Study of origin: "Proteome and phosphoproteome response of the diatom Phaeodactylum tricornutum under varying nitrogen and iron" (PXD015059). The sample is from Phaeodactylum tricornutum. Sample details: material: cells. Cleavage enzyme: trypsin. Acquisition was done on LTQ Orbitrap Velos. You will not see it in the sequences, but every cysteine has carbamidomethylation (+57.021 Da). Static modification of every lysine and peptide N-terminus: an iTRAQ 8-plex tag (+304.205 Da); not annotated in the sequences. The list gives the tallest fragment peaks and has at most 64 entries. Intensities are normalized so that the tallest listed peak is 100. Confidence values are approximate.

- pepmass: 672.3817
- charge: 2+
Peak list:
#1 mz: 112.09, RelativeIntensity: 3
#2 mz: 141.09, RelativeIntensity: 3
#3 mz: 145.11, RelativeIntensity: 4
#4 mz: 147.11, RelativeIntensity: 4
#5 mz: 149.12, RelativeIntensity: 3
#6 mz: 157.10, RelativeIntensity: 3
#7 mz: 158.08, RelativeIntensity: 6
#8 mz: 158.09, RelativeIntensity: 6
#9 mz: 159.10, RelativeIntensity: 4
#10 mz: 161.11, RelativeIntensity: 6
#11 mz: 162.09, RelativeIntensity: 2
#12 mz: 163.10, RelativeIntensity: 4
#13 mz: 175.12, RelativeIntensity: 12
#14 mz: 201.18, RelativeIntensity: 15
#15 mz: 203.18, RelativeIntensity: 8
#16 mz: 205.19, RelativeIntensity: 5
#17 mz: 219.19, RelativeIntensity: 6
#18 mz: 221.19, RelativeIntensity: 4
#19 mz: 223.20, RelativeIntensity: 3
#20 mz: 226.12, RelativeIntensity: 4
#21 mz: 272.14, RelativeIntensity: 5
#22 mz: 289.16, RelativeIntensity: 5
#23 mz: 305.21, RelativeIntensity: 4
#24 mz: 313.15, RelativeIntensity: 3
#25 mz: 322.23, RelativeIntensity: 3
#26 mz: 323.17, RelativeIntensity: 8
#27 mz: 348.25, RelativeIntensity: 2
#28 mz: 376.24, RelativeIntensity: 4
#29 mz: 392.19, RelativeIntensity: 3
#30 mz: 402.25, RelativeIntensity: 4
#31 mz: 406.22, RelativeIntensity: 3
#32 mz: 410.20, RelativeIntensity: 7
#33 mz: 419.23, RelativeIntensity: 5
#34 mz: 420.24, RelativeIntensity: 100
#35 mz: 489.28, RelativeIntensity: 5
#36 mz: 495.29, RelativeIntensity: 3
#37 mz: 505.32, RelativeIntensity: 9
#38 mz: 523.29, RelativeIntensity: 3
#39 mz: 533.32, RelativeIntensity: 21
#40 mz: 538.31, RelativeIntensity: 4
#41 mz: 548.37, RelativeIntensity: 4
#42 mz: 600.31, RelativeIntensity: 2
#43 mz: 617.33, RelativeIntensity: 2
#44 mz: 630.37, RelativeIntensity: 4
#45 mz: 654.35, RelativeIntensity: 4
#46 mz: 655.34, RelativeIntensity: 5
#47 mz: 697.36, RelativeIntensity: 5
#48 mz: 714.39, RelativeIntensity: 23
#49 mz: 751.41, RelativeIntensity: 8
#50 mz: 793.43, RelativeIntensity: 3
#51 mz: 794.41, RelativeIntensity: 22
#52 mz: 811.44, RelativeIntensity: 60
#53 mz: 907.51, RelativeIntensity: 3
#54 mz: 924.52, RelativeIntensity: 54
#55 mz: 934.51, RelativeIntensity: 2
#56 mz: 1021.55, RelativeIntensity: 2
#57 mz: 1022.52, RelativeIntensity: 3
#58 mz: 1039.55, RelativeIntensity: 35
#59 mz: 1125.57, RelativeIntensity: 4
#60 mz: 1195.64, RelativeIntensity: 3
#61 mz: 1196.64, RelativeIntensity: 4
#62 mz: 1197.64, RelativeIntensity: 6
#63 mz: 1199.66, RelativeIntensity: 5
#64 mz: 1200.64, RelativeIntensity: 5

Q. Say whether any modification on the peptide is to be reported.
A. No modifications to list.

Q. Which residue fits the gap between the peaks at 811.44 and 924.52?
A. With a residue mass of 113.08, leucine or isoleucine (L/I) matches the gap of 113.08.

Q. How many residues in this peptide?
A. 10 residues.

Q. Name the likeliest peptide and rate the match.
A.
#1 DLPPQSIGGR (0.99)

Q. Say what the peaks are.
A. imm. R-17 = 112.09; y1-17 = 158.09; y1 = 175.12; internal PQ = 226.12; y3-17 = 272.14; y3 = 289.16; internal PQS = 313.15; internal PPQ = 323.17; y4 = 402.25; y8^2 = 406.22; internal PPQS = 410.20; b1 = 420.24; y5 = 489.28; a2 = 505.32; b2 = 533.32; y6-17 = 600.31; y6 = 617.33; b3 = 630.37; y7-17 = 697.36; y7 = 714.39; y8-18 = 793.43; y8-17 = 794.41; y8 = 811.44; y9-17 = 907.51; y9 = 924.52

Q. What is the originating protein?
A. Uncharacterized protein (PHATRDRAFT_23687, B7GCP8), residues 87 to 96.